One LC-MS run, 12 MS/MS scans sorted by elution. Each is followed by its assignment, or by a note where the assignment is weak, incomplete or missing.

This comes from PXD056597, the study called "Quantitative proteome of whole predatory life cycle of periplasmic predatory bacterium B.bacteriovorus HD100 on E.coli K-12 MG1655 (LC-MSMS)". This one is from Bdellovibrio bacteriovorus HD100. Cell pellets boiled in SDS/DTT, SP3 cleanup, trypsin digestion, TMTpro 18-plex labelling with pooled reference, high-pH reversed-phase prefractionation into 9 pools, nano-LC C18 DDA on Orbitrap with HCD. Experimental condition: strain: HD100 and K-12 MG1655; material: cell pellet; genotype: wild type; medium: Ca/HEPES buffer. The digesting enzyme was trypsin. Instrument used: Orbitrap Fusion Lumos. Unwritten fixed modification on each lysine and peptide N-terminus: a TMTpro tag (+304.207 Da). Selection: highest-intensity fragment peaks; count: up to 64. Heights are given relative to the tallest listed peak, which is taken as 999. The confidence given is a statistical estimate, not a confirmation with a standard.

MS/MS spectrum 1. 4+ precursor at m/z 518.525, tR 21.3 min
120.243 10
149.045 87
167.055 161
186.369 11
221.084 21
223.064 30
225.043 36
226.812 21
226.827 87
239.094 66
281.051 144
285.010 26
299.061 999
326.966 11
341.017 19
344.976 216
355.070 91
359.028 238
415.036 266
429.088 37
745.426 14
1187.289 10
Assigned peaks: nothing assigned
Top hit: no reliable match

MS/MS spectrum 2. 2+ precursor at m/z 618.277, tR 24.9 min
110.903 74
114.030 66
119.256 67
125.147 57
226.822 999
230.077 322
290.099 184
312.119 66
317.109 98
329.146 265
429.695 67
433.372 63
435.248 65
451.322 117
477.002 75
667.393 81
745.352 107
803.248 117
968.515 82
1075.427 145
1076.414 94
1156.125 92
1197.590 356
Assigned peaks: nothing assigned
Top hit: no peptide assigned

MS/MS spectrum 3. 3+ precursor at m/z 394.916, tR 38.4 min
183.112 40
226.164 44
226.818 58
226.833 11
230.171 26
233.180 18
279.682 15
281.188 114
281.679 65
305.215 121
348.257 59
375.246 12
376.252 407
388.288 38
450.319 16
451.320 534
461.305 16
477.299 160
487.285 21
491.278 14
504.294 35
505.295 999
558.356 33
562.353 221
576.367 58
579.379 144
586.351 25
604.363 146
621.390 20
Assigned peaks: nothing assigned
Top hit: unknown

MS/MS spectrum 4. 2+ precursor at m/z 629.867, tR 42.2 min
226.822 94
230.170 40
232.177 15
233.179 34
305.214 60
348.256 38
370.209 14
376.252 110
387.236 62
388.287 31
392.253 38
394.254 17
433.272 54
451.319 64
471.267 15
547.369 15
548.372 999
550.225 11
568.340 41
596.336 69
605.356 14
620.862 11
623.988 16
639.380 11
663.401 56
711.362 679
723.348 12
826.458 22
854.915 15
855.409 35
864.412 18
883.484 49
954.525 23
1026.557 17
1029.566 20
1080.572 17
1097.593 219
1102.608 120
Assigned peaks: nothing assigned
Top hit: not identified

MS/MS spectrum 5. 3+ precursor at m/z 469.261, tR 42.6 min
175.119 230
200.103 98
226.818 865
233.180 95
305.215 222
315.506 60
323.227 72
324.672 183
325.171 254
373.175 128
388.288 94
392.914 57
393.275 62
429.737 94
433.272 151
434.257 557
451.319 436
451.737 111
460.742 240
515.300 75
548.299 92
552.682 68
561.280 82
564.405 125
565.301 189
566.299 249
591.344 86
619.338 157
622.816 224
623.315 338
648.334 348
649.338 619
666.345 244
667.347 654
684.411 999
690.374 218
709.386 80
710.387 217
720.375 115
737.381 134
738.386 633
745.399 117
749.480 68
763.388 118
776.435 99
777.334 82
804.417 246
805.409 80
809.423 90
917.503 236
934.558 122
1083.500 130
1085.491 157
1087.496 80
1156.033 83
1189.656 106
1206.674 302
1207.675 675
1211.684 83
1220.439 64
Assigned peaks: nothing assigned
Top hit: not identified

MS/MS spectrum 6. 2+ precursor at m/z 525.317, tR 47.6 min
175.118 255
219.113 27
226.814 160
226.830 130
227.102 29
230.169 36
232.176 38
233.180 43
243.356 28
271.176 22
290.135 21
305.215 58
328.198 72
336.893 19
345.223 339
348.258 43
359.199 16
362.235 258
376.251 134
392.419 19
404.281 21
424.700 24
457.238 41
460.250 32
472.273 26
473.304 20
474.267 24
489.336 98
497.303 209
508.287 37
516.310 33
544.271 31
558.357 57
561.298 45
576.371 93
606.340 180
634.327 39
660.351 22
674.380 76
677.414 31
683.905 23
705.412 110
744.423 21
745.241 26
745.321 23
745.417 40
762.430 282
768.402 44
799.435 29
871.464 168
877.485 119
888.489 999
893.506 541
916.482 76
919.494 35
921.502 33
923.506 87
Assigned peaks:
y(1)	175.118
y(2)-NH3	271.176
tag ion	305.215
y(3)-NH3	328.198
y(3)	345.223
a(1)	348.258
b(1)	376.251
y(4)-NH3	457.238
y(4)	474.267
b(2)	489.336
prec-H2O(2+)	516.310
y(5)-NH3	544.271
b(3)-H2O	558.357
y(5)	561.298
b(3)	576.371
y(6)	674.380
a(4)	677.414
b(4)	705.412
b(5)-H2O	744.423
b(5)	762.430
Top hit: ALSEGLR, probability 90%

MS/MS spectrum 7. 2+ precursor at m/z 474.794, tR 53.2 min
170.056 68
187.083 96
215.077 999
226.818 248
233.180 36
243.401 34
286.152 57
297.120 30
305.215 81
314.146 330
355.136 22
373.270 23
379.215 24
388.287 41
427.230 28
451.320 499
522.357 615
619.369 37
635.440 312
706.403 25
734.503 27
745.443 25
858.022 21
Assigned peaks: nothing assigned
Top hit: unidentified

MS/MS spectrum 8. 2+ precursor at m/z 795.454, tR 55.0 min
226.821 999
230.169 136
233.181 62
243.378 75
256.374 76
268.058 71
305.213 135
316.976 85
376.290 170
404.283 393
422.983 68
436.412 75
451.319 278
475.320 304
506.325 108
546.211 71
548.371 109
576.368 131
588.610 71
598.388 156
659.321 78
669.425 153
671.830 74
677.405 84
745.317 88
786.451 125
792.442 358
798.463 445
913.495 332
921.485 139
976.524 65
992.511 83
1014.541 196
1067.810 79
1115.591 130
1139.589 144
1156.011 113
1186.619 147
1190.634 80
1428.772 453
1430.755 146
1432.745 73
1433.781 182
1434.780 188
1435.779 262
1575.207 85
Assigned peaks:
tag ion	305.213
y(1)	451.319
a(3)	548.371
b(3)	576.368
y(2)	598.388
y(3)	669.425
prec-H2O(2+)	786.451
b(5)	792.442
y(4)	798.463
b(6)	921.485
y(6)	1014.541
b(8)	1139.589
Top hit: ALSSEEAFK, probability 80%

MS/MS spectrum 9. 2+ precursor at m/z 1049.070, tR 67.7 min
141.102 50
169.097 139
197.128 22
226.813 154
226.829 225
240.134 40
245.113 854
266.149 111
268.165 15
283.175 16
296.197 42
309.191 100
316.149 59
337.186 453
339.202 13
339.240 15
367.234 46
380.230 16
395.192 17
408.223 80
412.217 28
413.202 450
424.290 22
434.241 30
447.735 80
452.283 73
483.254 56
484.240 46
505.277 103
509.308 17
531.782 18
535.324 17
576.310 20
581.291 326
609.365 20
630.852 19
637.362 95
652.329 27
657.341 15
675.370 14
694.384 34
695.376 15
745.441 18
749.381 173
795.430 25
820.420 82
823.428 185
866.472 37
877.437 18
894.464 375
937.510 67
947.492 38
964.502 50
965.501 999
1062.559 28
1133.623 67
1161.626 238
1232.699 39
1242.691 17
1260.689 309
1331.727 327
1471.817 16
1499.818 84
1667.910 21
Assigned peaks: nothing assigned
Top hit: no confident match

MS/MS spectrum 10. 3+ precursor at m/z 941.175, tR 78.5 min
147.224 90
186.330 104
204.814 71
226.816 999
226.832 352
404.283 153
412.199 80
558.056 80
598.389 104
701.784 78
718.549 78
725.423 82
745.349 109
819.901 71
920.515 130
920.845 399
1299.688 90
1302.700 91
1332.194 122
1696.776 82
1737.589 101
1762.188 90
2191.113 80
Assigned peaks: nothing assigned
Top hit: unknown

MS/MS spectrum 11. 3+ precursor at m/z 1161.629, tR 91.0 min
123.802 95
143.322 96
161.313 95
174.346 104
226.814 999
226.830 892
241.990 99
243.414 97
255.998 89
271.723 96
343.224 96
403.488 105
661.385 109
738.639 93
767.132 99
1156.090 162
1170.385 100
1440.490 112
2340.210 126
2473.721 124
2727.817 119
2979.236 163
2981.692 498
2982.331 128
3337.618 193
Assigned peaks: nothing assigned
Top hit: unknown

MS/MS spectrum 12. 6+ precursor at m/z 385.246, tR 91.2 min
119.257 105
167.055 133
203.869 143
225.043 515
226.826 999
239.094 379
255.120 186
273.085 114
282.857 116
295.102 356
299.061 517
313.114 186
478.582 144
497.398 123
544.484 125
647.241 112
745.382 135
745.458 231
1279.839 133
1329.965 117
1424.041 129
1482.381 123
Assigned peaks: nothing assigned
Top hit: not identified